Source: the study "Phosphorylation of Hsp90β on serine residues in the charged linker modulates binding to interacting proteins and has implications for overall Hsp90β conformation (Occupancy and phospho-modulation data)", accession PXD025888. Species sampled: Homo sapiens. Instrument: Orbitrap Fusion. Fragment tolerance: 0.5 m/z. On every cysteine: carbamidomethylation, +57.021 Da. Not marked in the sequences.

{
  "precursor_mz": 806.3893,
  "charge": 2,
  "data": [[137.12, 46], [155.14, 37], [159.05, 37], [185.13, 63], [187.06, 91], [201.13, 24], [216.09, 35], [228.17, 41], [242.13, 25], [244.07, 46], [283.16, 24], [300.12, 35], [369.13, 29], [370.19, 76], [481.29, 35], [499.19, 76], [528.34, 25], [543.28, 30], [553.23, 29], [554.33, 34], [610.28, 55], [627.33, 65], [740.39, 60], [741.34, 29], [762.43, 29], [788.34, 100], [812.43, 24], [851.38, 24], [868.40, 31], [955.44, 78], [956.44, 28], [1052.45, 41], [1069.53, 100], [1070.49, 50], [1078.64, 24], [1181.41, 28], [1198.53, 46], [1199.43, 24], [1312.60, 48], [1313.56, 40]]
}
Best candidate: DALNENSQLQESQK[Label:13C(6)15N(2)], firm, 99%
PTMs: a heavy SILAC label on K14; Theoretical neutral mass: 1610.7627 Da; Error: +0.8 ppm; Explained intensity: 64%; Species: Homo sapiens; Observed mass: 1610.764 Da; Stretches of unproven order: D1-A2
Peaks accounted for: 1069.53 y9, 187.06 b2, 955.44 y8, 370.19 y3, 499.19 y4, 627.33 y5, 740.39 y6, 610.28 y5-NH3, 1070.49 y9 M+1, 1312.60 y11, 137.12 y1-H2O, 1198.53 y10, 1313.56 y11 M+1, 159.05 a2, 155.14 y1, 300.12 b3, 868.40 y7, 543.28 b5, 741.34 y6 M+1, 956.44 y8 M+1, 851.38 y7-NH3, 1199.43 y10 M+1, 283.16 y2